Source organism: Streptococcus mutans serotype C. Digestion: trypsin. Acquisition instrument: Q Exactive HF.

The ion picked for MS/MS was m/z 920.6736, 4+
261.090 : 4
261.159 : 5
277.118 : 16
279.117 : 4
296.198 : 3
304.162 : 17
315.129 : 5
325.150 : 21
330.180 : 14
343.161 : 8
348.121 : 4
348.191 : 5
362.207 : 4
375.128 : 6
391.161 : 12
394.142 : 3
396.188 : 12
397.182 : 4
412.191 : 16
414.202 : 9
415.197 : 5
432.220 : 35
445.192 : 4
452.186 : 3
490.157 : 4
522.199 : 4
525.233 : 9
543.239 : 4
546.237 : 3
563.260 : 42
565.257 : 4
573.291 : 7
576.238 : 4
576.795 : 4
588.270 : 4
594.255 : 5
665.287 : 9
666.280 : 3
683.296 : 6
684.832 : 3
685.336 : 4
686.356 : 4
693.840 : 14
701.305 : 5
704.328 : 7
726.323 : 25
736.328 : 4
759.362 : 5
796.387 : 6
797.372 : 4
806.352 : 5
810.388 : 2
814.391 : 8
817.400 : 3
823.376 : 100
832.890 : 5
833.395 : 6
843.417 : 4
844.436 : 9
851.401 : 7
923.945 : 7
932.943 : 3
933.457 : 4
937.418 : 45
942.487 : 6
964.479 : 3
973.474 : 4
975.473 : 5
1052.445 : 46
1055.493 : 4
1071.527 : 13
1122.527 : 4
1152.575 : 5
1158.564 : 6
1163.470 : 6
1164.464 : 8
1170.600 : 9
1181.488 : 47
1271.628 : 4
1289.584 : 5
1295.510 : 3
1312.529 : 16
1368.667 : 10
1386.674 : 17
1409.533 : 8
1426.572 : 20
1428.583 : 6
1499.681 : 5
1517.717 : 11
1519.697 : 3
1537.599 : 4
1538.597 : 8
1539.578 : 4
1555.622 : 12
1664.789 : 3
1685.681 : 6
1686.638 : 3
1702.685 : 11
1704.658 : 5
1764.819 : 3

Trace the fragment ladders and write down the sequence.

The neutral mass of the precursor (m/z 920.6736, 4+) is 3678.665 Da.

y-ion ladder, read starting at the C-terminus, from H2O plus a proton (19.018):
y2 304.162: +285.144 = a gap that could be E + R, or V + W
y3 432.220: +128.058 = Q
y4 563.260: +131.040 = M
y5 726.323: +163.063 = Y
y6 823.376: +97.053 = P
y7 937.418: +114.042 = N
y8 1052.445: +115.027 = D
y9 1181.488: +129.043 = E
y10 1312.529: +131.041 = M
y11 1426.572: +114.043 = N
y12 1555.622: +129.050 = E
y13 1702.685: +147.063 = F
Delta (MH+ - last y): 1976.99 = a gap that this step does not resolve

b series (read from the N-terminus; start 1.007, a proton):
b? 343.161: +342.154 = a gap that this step does not resolve
b? 414.202: +71.041 = A
b? 543.239: +129.037 = E
b? 701.305: +158.066 = a gap that could be A + S, or G + T
b? 814.391: +113.086 = L/I
b? 942.487: +128.096 = K
b? 1071.527: +129.040 = E
b? 1170.600: +99.073 = V
b? 1386.674: +216.074 = a gap that could be D + T, or E + S
b? 1517.717: +131.043 = M
b? 1664.789: +147.072 = F

Across the two ladders, b 1664.789 to the complement of y 1702.685: 313.21 = a gap that this step does not resolve

Putting the steps together: (342.154 Da)AE(158.066 Da)LKEV(216.074 Da)MF(313.21 Da)FENMEDNPYMQ(285.144 Da). This is not a full sequence. L stands for leucine or isoleucine, which have the same mass.

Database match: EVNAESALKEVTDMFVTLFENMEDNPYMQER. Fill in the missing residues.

EVN weighs 342.154, for the gap of 342.154.
SA weighs 158.069, for the gap of 158.066.
TD weighs 216.075, for the gap of 216.074.
VTL weighs 313.200, for the gap of 313.21.
ER weighs 285.144, for the gap of 285.144.
The peptide's calculated mass is 3678.653 Da.

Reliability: 99%
Assigned peaks: 304.162 -> y2; 432.220 -> y3; 563.260 -> y4; 726.323 -> y5; 823.376 -> y6; 412.191 -> y6++; 937.418 -> y7; 1052.445 -> y8; 1181.488 -> y9; 1312.529 -> y10; 1426.572 -> y11; 1555.622 -> y12; 1702.685 -> y13; 343.161 -> b3; 414.202 -> b4; 543.239 -> b5; 701.305 -> b7; 814.391 -> b8; 942.487 -> b9; 1071.527 -> b10; 1170.600 -> b11; 1386.674 -> b13; 693.840 -> b13++; 1517.717 -> b14; 759.362 -> b14++; 1664.789 -> b15; 832.890 -> b15++; 415.197 -> y3-NH3; 546.237 -> y4-NH3; 806.352 -> y6-NH3; 1163.470 -> y9-H2O; 1164.464 -> y9-NH3; 1295.510 -> y10-NH3; 1409.533 -> y11-NH3; 1537.599 -> y12-H2O; 1538.597 -> y12-NH3; 325.150 -> b3-H2O; 396.188 -> b4-H2O; 525.233 -> b5-H2O; 683.296 -> b7-H2O; 796.387 -> b8-H2O; 797.372 -> b8-NH3; 576.795 -> b11-H2O++; 1368.667 -> b13-H2O; 684.832 -> b13-H2O++; 923.945 -> b17-H2O++; 261.090 -> int ME; 261.159 -> int LF; 277.118 -> int FE; 279.117 -> int MF; 315.129 -> int NAE; 330.180 -> int FVT-H2O; 348.121 -> int TDM; 348.191 -> int FVT; 362.207 -> int TLF; 391.161 -> int FEN; 394.142 -> int DMF; 445.192 -> int EVTD; 490.157 -> int NMED; 522.199 -> int FENM; 685.336 -> b13-H2O++ isotope; 833.395 -> b15++ isotope